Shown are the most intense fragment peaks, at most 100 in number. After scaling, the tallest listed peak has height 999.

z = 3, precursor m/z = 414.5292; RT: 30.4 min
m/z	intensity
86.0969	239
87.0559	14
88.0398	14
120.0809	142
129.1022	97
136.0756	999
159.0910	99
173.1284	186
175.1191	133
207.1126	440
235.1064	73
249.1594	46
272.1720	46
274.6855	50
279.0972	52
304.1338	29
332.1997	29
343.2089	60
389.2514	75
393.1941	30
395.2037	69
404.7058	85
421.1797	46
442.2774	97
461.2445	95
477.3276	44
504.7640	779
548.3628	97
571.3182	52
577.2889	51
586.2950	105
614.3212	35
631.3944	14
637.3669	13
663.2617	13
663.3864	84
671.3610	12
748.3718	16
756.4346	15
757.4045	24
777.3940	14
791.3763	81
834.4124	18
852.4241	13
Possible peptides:
- M[Oxidation]AEHWEVAPR (confidence 90%)
Modifications: oxidation on M1
Molecular formula: C54H80N16O16S
Precursor mass error: -0.1 ppm
Share of listed intensity explained: 11%
Source protein: YLP motif-containing protein 1 (Ylpm1, Q9R0I7)
Location: 1223-1232
Taxon: Mus musculus
Fragment matches: 159.0910 (imm(W)); 175.1191 (y1); 272.1720 (y2); 343.2089 (y3); 393.1941 (parent-CH4SO+++); 442.2774 (y4); 571.3182 (y5); 757.4045 (y6)

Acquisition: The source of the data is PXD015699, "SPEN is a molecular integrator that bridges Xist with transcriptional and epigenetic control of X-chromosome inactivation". The sample analysed here came from Mus musculus. Experimental condition: material: nuclear extract; extract: GFP-trap immunoprecipitate. For digestion, trypsin was used. Setup: Q Exactive HF-X, HCD.